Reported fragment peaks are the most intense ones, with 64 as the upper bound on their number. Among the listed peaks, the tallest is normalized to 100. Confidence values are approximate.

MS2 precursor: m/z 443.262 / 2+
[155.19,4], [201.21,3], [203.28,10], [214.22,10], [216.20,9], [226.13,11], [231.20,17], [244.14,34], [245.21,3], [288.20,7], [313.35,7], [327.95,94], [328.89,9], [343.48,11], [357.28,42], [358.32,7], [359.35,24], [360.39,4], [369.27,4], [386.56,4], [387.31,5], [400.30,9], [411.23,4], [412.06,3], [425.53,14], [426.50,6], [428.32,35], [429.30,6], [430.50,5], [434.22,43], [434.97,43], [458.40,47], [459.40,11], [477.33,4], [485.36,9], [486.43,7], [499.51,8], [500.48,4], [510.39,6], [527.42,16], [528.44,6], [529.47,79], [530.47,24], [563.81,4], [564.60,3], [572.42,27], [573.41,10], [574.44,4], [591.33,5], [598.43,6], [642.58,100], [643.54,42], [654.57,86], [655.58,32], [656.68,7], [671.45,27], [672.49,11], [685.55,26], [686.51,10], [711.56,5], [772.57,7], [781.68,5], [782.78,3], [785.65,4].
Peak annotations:
y2: 288.20
y3: 359.35
y4: 458.40
y5: 529.47
y6: 642.58
b2: 244.14
b3: 357.28
b4: 428.32
b5: 527.42
b6: 598.43
b7: 711.56
b2-H2O: 226.13
b4-NH3: 411.23
b5-NH3: 510.39
a2: 216.20
a4: 400.30
parent-H2O++: 434.22
b3 13C: 358.32
y3 13C: 360.39
b4 13C: 429.30
y4 13C: 459.40
b5 13C: 528.44
y5 13C: 530.47
y6 13C: 643.54
Hits:
- NELAVALR 99%
Formula: C38H68N12O12 | Bonds covered: 6 of 7 | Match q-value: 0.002 | Species: Selaginella moellendorffii

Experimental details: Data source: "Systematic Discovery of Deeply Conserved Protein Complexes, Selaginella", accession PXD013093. The biological material was derived from Selaginella moellendorffii. The sample was digested using trypsin. For these measurements the instrument was Orbitrap Fusion Lumos. Fragment m/z values are accurate only to about 0.5.